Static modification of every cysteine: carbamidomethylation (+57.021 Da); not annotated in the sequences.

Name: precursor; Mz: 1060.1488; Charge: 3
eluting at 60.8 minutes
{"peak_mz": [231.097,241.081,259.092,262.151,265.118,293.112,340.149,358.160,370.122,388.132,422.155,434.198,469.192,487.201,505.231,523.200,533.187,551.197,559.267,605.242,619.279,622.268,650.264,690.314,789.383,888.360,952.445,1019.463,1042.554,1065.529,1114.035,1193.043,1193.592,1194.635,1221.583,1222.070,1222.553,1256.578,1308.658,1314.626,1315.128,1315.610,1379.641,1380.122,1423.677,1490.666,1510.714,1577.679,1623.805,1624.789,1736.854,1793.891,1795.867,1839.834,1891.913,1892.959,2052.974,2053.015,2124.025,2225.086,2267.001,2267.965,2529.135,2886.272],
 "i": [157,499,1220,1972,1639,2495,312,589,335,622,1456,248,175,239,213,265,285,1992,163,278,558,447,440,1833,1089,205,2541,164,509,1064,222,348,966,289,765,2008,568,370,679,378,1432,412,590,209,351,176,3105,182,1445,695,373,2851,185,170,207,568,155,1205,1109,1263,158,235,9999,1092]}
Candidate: YEEEVSGCTACVGLISDDKIYVANAGDSR - firm, 99%
Monoisotopic mass: 3177.4231 Da
Explained intensity: 82%
Residues the ladder does not order: Y1-E2, D18-K19, G26-D27, S28-R29
Interpreted peaks: internal EE-CO = 231.097, internal EE-H2O = 241.081, internal EE = 259.092, y2 = 262.151, a2 = 265.118, b2 = 293.112, internal EEV-H2O = 340.149, internal EEV = 358.160, internal EEE-H2O = 370.122, internal EEE = 388.132, b3 = 422.155, y4 = 434.198, internal EEEV = 487.201, y5 = 505.231, a4 = 523.200, b4-H2O = 533.187, b4 = 551.197, y6 = 619.279, a5 = 622.268, b5 = 650.264, y7 = 690.314, y8 = 789.383, y9 = 952.445, y10 = 1065.529, y22++ = 1193.043, y23++ = 1221.583, y24-NH3++ = 1256.578, y12 = 1308.658, y25++ = 1314.626, y13 = 1423.677, y14 = 1510.714, y15 = 1623.805, y16 = 1736.854, y17 = 1793.891, y18 = 1892.959, y19 = 2053.015, y20 = 2124.025, y21 = 2225.086, y24 = 2529.135, y27 = 2886.272

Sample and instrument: The analysed material came from Sordaria macrospora. Experimental condition: strain: R19027 (wild type); genotype: wild type; genome: PRJNA391581; material: mycelium; time: 7 days; medium: BMM liquid medium; method: trypsin digestion, pH 8. The proteins were cleaved with trypsin.